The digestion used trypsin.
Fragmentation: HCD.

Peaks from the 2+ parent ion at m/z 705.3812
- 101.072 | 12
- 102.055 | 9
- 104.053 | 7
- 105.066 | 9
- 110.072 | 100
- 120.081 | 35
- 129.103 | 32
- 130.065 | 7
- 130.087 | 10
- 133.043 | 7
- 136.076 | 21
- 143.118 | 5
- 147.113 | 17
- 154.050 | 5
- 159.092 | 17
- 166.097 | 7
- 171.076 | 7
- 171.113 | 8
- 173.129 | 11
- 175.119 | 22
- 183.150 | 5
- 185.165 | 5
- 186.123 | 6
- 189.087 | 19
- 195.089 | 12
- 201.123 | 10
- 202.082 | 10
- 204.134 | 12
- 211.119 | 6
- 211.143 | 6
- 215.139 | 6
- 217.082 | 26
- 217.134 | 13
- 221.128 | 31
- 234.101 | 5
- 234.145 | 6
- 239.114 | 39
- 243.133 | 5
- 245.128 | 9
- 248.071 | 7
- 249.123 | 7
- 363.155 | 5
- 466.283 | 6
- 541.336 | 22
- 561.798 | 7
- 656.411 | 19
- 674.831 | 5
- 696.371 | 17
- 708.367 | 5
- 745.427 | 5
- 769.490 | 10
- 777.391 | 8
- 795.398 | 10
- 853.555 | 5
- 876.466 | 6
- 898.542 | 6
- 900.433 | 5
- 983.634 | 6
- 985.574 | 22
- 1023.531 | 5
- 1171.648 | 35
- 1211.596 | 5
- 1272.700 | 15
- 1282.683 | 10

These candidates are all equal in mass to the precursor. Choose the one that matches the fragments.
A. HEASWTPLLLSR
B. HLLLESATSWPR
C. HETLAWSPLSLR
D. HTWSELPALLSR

Answer: D, HTWSELPALLSR. Matched b and y ions: 3 for A, 2 for B, 2 for C and 8 for D.

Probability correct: 99%
Matched peaks: 102.055 = Imm-E; 110.072 = Imm-H; 159.092 = Imm-W; 173.129 = internal LS-CO; 175.119 = y1; 183.150 = internal LP-CO; 189.087 = internal SE-CO; 201.123 = internal LS; 211.119 = a2; 211.143 = internal LP; 215.139 = internal EL-CO; 217.082 = internal SE; 239.114 = b2; 243.133 = internal EL; 245.128 = y2-NH3; 656.411 = y6; 696.371 = precursor-H2O^2; 769.490 = y7; 898.542 = y8; 985.574 = y9; 1171.648 = y10; 1272.700 = y11